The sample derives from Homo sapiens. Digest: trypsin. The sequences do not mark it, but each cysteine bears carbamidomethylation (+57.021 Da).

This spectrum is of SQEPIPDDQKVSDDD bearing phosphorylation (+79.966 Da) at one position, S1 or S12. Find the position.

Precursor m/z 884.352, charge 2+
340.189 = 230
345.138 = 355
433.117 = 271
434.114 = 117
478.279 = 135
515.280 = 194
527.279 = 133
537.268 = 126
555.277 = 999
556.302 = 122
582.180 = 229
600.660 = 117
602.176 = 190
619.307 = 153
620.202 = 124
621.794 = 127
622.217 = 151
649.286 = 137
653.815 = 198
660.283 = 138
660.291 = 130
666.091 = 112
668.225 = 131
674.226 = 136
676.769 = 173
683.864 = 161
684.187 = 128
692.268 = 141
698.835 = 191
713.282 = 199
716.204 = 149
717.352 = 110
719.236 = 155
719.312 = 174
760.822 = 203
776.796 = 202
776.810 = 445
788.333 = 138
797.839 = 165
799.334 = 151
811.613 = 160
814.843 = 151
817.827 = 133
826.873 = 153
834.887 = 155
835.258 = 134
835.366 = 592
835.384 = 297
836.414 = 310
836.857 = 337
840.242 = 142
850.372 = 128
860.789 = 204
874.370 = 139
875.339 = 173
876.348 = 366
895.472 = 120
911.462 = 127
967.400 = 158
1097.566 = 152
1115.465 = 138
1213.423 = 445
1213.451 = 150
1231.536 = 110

The modification sits at S12, so the peptide is SQEPIPDDQKVS[Phospho]DDD. S12 fits b5+ at 555.277, y13++ at 776.810 and y10+ at 1213.423; the alternative, S1, fails to.

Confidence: 99%
Interpreted peaks: b5+ 555.277, parent-H3PO4++ 835.366, y13++ 776.810, y10+ 1213.423, b3+ 345.138, y4-H3PO4+ 433.117, int(EPI) 340.189, b12-H3PO4++ 653.815, parent-H2O++ 875.339, b11++ 619.307, y6-H3PO4+ 660.283, y7-H3PO4+ 788.333, y10-H3PO4+ 1115.465, a5+ 527.279, b14++ 817.827, b5-H2O+ 537.268